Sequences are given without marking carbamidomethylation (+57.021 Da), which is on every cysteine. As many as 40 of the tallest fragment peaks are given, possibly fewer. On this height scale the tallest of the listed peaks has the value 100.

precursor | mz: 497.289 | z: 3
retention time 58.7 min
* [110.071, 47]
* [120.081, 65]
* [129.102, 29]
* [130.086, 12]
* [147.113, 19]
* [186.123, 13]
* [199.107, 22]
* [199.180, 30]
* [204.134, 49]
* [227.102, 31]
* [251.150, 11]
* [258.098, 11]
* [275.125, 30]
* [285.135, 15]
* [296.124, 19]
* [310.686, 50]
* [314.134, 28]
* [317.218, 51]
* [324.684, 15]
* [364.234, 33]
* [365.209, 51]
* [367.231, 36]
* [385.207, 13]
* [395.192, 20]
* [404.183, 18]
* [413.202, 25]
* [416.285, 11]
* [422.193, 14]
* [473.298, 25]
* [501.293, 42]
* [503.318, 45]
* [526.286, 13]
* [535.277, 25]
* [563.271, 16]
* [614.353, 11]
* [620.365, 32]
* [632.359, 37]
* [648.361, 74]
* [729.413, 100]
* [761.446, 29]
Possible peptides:
1. LLHHFLPESVLGK: very high, 99%
PTMs: none | Theoretical neutral mass: 1488.8453 Da | Share of listed intensity explained: 87% | Bond coverage: 10 of 12 | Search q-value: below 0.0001 | Protein: Aquaporin family protein (IGS65_005880, A0AAX1K0R9) | Organism: Streptococcus mutans | Measured neutral mass: 1488.845 Da
Identified fragments:
* [110.071, 47] <imm. H>
* [120.081, 65] <imm. F>
* [129.102, 29] <y1-H2O>
* [130.086, 12] <y1-NH3>
* [147.113, 19] <y1>
* [186.123, 13] <y2-H2O>
* [199.107, 22] <internal PE-CO>
* [199.180, 30] <a2>
* [204.134, 49] <y2>
* [227.102, 31] <internal PE>
* [251.150, 11] <b4++>
* [258.098, 11] <n/a>
* [275.125, 30] <internal HH>
* [285.135, 15] <internal HF>
* [296.124, 19] <internal PES-H2O>
* [310.686, 50] <n/a>
* [314.134, 28] <internal PES>
* [317.218, 51] <y3>
* [324.684, 15] <b5++>
* [364.234, 33] <b3>
* [365.209, 51] <y7++>
* [367.231, 36] <n/a>
* [385.207, 13] <n/a>
* [395.192, 20] <n/a>
* [404.183, 18] <n/a>
* [413.202, 25] <internal PESV>
* [416.285, 11] <y4>
* [422.193, 14] <internal HHF>
* [473.298, 25] <a4>
* [501.293, 42] <b4>
* [503.318, 45] <y5>
* [526.286, 13] <internal PESVL>
* [535.277, 25] <internal LHHF>
* [563.271, 16] <n/a>
* [614.353, 11] <y6-H2O>
* [620.365, 32] <a5>
* [632.359, 37] <y6>
* [648.361, 74] <b5>
* [729.413, 100] <y7>
* [761.446, 29] <b6>

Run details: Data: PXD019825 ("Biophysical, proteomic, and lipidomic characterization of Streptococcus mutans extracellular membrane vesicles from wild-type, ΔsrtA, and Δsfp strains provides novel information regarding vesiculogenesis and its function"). The sample comes from Streptococcus mutans serotype C. Recorded for this sample: material: cytoplasmic membrane; medium: Terleckyj defined medium; genotype: wild type. Proteolysis: trypsin. Note that the instrument was Q Exactive HF.